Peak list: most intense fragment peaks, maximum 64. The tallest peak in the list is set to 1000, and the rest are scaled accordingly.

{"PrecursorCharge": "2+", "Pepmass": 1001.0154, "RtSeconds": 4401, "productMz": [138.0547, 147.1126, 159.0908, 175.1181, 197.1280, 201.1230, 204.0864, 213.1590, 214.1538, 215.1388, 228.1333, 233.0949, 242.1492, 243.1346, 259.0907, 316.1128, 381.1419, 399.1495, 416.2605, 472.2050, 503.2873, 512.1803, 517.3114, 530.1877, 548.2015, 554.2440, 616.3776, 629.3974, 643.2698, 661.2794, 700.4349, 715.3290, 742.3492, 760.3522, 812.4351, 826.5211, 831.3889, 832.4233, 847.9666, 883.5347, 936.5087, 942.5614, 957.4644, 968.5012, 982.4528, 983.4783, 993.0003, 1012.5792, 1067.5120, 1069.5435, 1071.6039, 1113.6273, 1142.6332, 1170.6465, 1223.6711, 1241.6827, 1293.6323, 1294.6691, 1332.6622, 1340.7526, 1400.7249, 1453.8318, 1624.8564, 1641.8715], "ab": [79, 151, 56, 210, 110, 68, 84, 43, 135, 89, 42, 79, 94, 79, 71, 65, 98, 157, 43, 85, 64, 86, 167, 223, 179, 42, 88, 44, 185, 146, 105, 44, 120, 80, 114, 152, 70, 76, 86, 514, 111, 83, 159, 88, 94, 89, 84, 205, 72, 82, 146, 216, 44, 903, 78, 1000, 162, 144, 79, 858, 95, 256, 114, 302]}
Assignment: EGETMIVAGTEGPIVTQIR (confidence 99%)
Calculated mass: 2000.0248 Da
Explained intensity: 66%
Observed mass: 2000.016 Da
Peak annotations: y1 (175.1181), VT internal (201.1230), IV internal (213.1590), QI-CO internal (214.1538), VAG internal (228.1333), TM internal (233.0949), QI internal (242.1492), b3 (316.1128), b4-H2O (399.1495), y3 (416.2605), y4 (517.3114), b5-H2O (530.1877), b5 (548.2015), y5 (616.3776), b6-H2O (643.2698), b6 (661.2794), b7-H2O (742.3492), b7 (760.3522), y7 (826.5211), b8 (831.3889), y8 (883.5347), y18++ (936.5087), y9 (1012.5792), y10 (1113.6273), y11 (1170.6465), y12-H2O (1223.6711), y12 (1241.6827), y13 (1340.7526), y14 (1453.8318)

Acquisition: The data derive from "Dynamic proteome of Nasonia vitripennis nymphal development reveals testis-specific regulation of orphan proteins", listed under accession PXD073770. Sample origin: Nasonia vitripennis. Digested with trypsin. MS used: Q Exactive HF.